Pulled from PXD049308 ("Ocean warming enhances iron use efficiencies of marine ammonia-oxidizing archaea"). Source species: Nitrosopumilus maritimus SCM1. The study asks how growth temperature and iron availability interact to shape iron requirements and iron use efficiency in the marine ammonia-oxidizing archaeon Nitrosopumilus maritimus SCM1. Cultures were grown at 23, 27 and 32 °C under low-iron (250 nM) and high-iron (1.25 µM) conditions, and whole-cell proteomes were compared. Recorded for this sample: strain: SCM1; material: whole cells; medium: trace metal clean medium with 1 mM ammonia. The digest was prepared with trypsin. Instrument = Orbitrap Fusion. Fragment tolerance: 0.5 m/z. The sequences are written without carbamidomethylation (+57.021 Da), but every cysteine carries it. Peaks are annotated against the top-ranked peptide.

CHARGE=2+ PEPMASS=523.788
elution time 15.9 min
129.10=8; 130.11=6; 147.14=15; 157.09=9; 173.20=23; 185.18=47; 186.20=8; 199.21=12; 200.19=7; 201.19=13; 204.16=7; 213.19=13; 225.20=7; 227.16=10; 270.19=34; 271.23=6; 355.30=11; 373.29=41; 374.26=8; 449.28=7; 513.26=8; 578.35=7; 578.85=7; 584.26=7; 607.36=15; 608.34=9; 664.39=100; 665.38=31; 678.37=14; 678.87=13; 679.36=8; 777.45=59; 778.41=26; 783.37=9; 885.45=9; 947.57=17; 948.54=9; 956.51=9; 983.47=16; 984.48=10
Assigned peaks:
| m/z | ion |
|---|---|
| 147.14 | y1 |
| 204.16 | y2 |
| 449.28 | y5 |
| 607.36 | y7 |
| 664.39 | y8 |
| 777.45 | y9 |
| 947.57 | y11 |
| 157.09 | b2 |
| 270.19 | b3 |
| 355.30 | a4 |
| 129.10 | a2 or y1-H2O |
| 665.38 | y8 13C |
| 778.41 | y9 13C |
| 948.54 | y11 13C |
Leading candidate: VGIIGGTGGMGK, very high, 99%
PTMs: none | Chemical formula: C44H79N13O14S | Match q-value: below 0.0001 | Taxon: Nitrosopumilus maritimus | Precursor neutral mass: 1045.561 Da | Residues the ladder does not order: G6-T7, G8-M10